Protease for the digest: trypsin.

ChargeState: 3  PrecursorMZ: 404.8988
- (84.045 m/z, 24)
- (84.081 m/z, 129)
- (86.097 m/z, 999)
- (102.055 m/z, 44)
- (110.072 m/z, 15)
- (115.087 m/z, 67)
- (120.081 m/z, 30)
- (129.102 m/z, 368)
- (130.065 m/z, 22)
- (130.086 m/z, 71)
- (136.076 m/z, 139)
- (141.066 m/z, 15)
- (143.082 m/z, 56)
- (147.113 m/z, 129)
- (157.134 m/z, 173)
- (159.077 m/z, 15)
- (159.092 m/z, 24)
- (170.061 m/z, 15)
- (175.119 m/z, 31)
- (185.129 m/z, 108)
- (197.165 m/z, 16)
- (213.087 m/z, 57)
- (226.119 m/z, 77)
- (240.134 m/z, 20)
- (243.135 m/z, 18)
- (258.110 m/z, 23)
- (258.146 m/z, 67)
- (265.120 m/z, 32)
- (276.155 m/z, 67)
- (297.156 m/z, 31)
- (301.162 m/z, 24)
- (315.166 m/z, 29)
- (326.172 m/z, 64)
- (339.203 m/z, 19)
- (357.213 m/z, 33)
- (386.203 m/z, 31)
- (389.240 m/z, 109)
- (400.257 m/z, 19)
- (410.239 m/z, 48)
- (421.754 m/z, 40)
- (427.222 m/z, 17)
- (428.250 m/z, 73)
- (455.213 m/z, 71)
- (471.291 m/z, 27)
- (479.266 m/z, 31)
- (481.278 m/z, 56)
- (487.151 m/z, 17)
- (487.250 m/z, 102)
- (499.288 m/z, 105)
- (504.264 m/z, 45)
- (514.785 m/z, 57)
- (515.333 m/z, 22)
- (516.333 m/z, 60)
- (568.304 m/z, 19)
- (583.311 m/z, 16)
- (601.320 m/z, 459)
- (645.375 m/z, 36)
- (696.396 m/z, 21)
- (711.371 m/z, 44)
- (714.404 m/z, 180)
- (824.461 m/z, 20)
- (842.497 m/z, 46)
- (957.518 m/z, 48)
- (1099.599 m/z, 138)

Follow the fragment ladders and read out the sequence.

A precursor at m/z 404.8988 with charge 3+ means a neutral mass of 1211.675 Da.

y-ion ladder, read starting at the C-terminus, from H2O plus a proton (19.018):
y1 147.113: +128.095 = K
y2 276.155: +129.042 = E
y3 389.240: +113.085 = L/I
y4 504.264: +115.024 = D
y5 601.320: +97.056 = P
y6 714.404: +113.084 = L/I
y7 842.497: +128.093 = K
y8 957.518: +115.021 = D
y10 1099.599: +142.081 = tentatively A + A
Delta (MH+ - last y): 113.08 = L/I

Beginning at a proton (1.007), read the b ions from the N-terminus:
b2 185.129: +184.122 = a gap, perhaps A + L/I
b 499.288: +314.159 = a gap, perhaps K + W

Joining the ladders at b 185.129 and y 1099.599: 71.04 = A
Joining the ladders at b 185.129 and y 957.518: 71.04 = A

With a calculated mass of 1211.676 Da, IAADKLPDIEK is the matched peptide. These steps cannot tell L from I.

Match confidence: firm, 99%
What each peak is: [(84.045, "immonium E-18"), (84.081, "immonium K-17"), (86.097, "immonium L/I"), (102.055, "immonium E"), (115.087, "internal AA-28"), (129.102, "y1-18"), (130.086, "y1-17"), (143.082, "internal AA"), (147.113, "y1"), (157.134, "a2"), (185.129, "b2"), (213.087, "internal PD"), (243.135, "internal IE"), (258.110, "internal AAD"), (258.146, "y2-18"), (276.155, "y2"), (301.162, "y5^2"), (315.166, "internal ADK"), (326.172, "internal LPD"), (357.213, "internal DKL"), (386.203, "internal AADK"), (389.240, "y3"), (421.754, "y7^2"), (428.250, "internal ADKL"), (455.213, "internal PDIE"), (471.291, "a5"), (479.266, "y8^2"), (481.278, "b5-18"), (499.288, "b5"), (504.264, "y4"), (514.785, "y9^2"), (583.311, "y5-18"), (601.320, "y5"), (696.396, "y6-18"), (714.404, "y6"), (842.497, "y7"), (957.518, "y8"), (1099.599, "y10")]